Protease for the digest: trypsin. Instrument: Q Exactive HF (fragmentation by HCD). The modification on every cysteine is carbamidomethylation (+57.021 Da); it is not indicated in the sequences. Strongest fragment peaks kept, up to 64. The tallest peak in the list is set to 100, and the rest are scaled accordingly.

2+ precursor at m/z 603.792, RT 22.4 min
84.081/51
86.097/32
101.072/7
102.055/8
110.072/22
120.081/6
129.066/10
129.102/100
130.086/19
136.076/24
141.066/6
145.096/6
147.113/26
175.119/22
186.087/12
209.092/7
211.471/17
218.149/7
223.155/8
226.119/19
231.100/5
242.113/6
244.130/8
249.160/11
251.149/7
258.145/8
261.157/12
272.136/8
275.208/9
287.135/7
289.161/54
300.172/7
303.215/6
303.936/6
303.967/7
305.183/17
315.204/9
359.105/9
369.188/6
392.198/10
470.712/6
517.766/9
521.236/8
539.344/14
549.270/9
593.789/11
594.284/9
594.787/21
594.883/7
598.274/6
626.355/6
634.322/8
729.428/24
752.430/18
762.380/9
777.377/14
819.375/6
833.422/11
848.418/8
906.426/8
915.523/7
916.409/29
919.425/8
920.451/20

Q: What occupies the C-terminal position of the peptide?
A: Lysine, i.e. K.

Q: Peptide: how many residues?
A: The peptide is 12 residues long.

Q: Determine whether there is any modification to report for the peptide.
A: Negative.

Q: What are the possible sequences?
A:
1. GGATSAQIEMNK [firm]

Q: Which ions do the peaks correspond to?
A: 84.081 = immonium K-NH3, 86.097 = immonium L/I, 101.072 = immonium Q, 102.055 = immonium E, 129.102 = y(1)-H2O, 130.086 = y(1)-NH3, 147.113 = y(1), 186.087 = b(3), 244.130 = y(2)-NH3, 261.157 = y(2), 287.135 = b(4), 392.198 = y(3), 521.236 = y(4), 594.787 = parent-H2O++, 634.322 = y(5), 762.380 = y(6), 833.422 = y(7), 920.451 = y(8)

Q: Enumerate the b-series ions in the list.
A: b3 and b4.

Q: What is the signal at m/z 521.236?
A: The annotation at m/z 521.236 is y(4), which stands for the last 4 residues (EMNK), charge 1+.

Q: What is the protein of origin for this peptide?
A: Myosin-2 (Myh2, G3UW82), residues 1161 to 1172 (other genes whose proteins hold it: 2).

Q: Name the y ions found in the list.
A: y1, y2, y3, y4, y5, y6, y7 and y8.